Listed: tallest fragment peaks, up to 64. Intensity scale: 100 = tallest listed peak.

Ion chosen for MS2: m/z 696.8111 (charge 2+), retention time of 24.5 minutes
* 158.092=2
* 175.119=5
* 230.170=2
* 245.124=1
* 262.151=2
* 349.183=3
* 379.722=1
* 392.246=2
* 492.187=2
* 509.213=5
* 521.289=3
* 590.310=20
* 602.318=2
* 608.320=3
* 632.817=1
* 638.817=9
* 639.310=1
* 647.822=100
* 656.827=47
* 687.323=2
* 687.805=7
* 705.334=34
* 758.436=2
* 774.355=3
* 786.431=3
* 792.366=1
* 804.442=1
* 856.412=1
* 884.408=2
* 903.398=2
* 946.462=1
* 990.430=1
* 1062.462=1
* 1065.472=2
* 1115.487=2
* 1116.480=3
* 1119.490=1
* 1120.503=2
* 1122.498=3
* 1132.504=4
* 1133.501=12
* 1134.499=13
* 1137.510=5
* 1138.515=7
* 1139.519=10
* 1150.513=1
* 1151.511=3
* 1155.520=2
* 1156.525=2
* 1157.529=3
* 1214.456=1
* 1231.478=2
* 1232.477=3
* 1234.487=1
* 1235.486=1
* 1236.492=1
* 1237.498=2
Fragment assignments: {"y1 +R": 175.119, "y2 +S": 262.151, "y3 +S": 349.183, "y4 +C(+57.02)": 509.213, "y6 +PV": 705.334, "b1 +(+304.21)-S": 392.246, "b2 +E": 521.289, "b5 +S(+79.97)PV": 884.408, "y1-17": 158.092, "y2-17": 245.124, "y4-17": 492.187, "y6-18": 687.323, "y7-98": 774.355, "y8-98": 903.398, "b3-98": 590.310, "b5-98": 786.431, "b6-98": 946.462, "a5": 856.412, "prec-98^2": 647.822, "prec-18^2": 687.805}
Peptide: (+304.21)-SES(+79.97)PVC(+57.02)SSR
Assignment confidence: 99%
Modifications: a TMTpro tag on the N-terminus, phosphorylation on S3 and carbamidomethylation on C6 | Molecular formula: C46[13C]7H91N14[15N]2O23PS | Theoretical neutral mass: 1391.6077 Da | Error: -0.0 ppm | Bonds covered: 7 of 8 | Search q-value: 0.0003 | Protein match: RNA polymerase II elongation factor ELL2 (ELL2, O00472) | Observed mass: 1391.608 Da | Order not fixed by the main ion series: P4-V5

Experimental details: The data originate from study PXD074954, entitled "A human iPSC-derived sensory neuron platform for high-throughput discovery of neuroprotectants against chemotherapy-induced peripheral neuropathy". Sampled organism(s): Homo sapiens. Sample details: run type: fraction series; extract: Fe-NTA phosphopeptide enrichment; fraction: 7. Enzyme used for proteolysis: trypsin. The instrument was Orbitrap Ascend, and the fragmentation method was HCD.